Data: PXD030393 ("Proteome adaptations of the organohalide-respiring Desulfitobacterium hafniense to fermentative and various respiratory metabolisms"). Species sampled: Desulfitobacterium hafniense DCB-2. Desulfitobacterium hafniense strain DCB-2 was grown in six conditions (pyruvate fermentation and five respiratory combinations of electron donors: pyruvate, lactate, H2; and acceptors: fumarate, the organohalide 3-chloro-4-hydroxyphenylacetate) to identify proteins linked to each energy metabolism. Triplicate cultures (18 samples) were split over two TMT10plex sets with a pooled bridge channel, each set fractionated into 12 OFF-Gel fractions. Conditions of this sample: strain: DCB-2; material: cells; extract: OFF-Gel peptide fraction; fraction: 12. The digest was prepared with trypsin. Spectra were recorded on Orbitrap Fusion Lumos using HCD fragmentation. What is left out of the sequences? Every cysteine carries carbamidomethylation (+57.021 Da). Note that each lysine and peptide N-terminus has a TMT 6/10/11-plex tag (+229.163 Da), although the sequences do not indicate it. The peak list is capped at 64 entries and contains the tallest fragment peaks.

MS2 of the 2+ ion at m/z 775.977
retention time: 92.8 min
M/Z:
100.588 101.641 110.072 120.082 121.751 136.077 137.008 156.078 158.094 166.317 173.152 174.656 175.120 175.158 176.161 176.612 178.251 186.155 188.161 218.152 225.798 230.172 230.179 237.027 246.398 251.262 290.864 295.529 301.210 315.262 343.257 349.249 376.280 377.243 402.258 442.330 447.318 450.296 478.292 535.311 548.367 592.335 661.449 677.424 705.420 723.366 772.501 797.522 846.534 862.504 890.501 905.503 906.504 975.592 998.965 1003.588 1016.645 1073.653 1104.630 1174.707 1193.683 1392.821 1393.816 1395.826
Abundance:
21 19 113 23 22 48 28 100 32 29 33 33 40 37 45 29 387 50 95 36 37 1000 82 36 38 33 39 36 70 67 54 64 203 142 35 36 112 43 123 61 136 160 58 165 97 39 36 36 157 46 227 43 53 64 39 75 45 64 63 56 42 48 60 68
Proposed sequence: FTGGIANLTAK
Match probability: 0.99
Chemical formula: C65[13C]8H121N15[15N]2O19
Calculated monoisotopic mass: 1549.9234 Da
Intensity explained: 59%
Bonds covered: 9 of 10
From protein: Tyrosine--tRNA ligase (tyrS, B8G0N6)
Location: 324-334
Protein's organism: Desulfitobacterium hafniense
Peptide ends: one end was not made by the enzyme
Residues the ladder does not order: A6-N7
Fragment matches:
230.172	cleaved tag
890.501	b7
376.280	y1
677.424	a5
592.335	b4
846.534	y6
377.243	b1
548.367	y3
478.292	b2
447.318	y2
705.420	b5
1003.588	b8
349.249	a1
975.592	a8
1073.653	y9
1104.630	b9
535.311	b3
661.449	y4
1174.707	y10
862.504	a7
1016.645	y8
450.296	a2
120.082	immonium F